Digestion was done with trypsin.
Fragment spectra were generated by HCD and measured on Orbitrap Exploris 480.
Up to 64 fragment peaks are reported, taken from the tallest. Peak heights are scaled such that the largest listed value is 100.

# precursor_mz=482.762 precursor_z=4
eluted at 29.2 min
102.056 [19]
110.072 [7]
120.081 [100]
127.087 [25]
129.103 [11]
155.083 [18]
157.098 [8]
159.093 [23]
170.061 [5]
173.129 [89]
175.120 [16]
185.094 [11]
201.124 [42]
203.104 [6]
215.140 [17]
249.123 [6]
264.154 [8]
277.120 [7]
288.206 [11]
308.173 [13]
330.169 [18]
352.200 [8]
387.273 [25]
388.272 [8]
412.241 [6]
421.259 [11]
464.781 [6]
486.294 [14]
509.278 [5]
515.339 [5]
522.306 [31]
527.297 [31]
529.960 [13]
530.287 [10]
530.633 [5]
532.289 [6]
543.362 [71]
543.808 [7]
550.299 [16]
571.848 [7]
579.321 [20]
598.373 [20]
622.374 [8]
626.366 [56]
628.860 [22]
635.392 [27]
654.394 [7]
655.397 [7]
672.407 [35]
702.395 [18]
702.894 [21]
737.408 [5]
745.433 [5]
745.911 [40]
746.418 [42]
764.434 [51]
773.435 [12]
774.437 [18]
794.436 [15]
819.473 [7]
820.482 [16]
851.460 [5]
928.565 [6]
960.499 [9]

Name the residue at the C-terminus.
Arginine [R].

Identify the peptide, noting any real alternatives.
1. GPWPSFVADAKQEALRR (firm, 99%)

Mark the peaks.
175.12 y1+ +R, 515.34 y4+ +ALR, 486.29 y8++, 543.81 y9++ +D, 579.32 y10++ +A, 628.86 y11++ +V, 702.40 y12++ +F, 745.91 y13++ +S, 794.44 y14++ +P, 529.96 y14+++, 155.08 b2+ +GP, 127.09 a2+, 102.06 imm E, 120.08 imm F, 159.09 imm W, 702.89 y12++ isotope, 746.42 y13++ isotope
Probable co-eluting peptide: ERIQVFEGVVIR (3+, m/z 482.28): 288.21 y2+, 387.27 y3+, 527.30 b4+, 543.36 y5+, 626.37 b5+, 672.41 y6+, 773.44 b6+, 819.47 y7+